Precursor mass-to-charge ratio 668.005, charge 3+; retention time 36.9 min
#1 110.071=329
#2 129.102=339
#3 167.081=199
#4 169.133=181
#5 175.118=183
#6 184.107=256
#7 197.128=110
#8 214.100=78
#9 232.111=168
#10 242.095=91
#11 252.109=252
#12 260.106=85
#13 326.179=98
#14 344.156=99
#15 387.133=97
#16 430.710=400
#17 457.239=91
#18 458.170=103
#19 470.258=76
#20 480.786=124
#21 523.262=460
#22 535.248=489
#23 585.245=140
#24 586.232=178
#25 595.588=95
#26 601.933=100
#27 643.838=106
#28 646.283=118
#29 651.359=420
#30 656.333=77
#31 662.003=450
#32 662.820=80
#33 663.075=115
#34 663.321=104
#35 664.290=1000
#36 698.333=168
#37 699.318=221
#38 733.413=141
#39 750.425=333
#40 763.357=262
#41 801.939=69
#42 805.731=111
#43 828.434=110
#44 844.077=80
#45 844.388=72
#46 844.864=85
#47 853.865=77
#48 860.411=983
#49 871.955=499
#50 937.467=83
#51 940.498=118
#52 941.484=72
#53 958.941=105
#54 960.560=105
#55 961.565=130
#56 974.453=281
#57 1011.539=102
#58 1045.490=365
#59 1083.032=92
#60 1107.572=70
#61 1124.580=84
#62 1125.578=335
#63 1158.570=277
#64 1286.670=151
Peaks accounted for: y6 664.290; y8 860.411; y17++ 871.955; y5 535.248; parent-H2O+++ 662.003; y8++ 430.710; y10 1045.490; b11-NH3 1125.578; y9 974.453; y11 1158.570; y7 763.357; b7-NH3 699.318; y1 175.118; internal-PV-CO 169.133; b6-NH3 586.232; b7-H2O 698.333; a2 232.111; y12 1286.670; b6-H2O 585.245; b9-NH3 940.498; y6-H2O 646.283; internal-PV 197.128; y16++ 828.434; y12++ 643.838; b5-NH3 458.170; internal-SGAQ 344.156; b4-NH3 387.133; b2-H2O 242.095; b2 260.106; b11-H2O 1124.580; y18++ 937.467; b9-H2O++ 470.258
Peptide: QMSGAQIKIANPVEGSTDR
How sure: firm
Modifications: none
Monoisotopic mass: 2000.9949 Da
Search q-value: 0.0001
Organism: Homo sapiens
Neutral mass: 2000.993 Da

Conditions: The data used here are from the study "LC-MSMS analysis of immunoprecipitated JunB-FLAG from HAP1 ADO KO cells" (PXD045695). The sample is from Homo sapiens. Experimental condition: strain: HAP1; material: cells; genotype: ADO knockout, transfected with JUNB-FLAG plasmid; health: chronic myelogenous leukemia derived cell line; treatment: non-targeting control siRNA; dose: 25 nM siRNA; medium: IMDM; extract: JUNB-FLAG immunoprecipitation (Flag-Trap), Arg-C digest. For these measurements the instrument was Orbitrap Eclipse and fragmentation was done by HCD.